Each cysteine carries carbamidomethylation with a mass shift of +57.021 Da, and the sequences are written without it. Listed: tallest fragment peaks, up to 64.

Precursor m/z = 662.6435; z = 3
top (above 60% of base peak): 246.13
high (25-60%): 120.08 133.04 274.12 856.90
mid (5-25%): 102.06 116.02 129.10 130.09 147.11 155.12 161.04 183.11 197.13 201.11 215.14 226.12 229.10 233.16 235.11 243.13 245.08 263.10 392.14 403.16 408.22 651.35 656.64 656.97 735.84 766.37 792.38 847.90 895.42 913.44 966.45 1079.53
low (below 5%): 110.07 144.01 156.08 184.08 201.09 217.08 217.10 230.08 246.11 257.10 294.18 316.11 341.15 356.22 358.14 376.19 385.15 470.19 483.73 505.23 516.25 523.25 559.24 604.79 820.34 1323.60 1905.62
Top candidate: CLELFDEIAEDKDNFK (99%)
Molecular formula: C87H132N20O31S | Share of listed intensity explained: 83% | Bonds covered: 15 of 15 | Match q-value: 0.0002 | Protein's organism: Brugia malayi | Measured neutral mass: 1984.909 Da | Order not shown by the fragments: none
Ions assigned: a2+ 246.13 | imm F 120.08 | y14++ 856.90 | a1+ 133.04 | b2+ 274.12 | internal LE-CO 215.14 | y12++ 735.84 | b3+ 403.16 | y1-H2O+ 129.10 | prec-NH3+++ 656.97 | y13++ 792.38 | imm E 102.06 | y8+ 966.45 | internal LE 243.13 | prec-H2O+++ 656.64 | internal DE 245.08 | internal FD 263.10 | y14-H2O++ 847.90 | y1-NH3+ 130.09 | y7+ 895.42 | y15++ 913.44 | y5+ 651.35 | y1+ 147.11 | y9+ 1079.53 | internal FDE 392.14 | y3+ 408.22 | y6+ 766.37 | internal FD-CO 235.11 | y10++ 604.79 | internal LFD 376.19 | y4+ 523.25 | y8++ 483.73 | y2+ 294.18 | internal ELFD 505.23 | b3-H2O+ 385.15 | b4+ 516.25 | internal DE-CO 217.08 | internal DN 230.08 | y11+ 1323.60 | internal AE 201.09 | internal AED 316.11 | internal LEL 356.22

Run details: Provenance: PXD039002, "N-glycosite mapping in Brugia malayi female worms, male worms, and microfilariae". This sample is of Brugia malayi origin. Experimental condition: material: whole worms; time: adult male; treatment: PNGase F deglycosylation in 18O water; extract: total tryptic peptides (no enrichment). Peptides were produced with trypsin as the protease. Acquisition instrument: Q Exactive.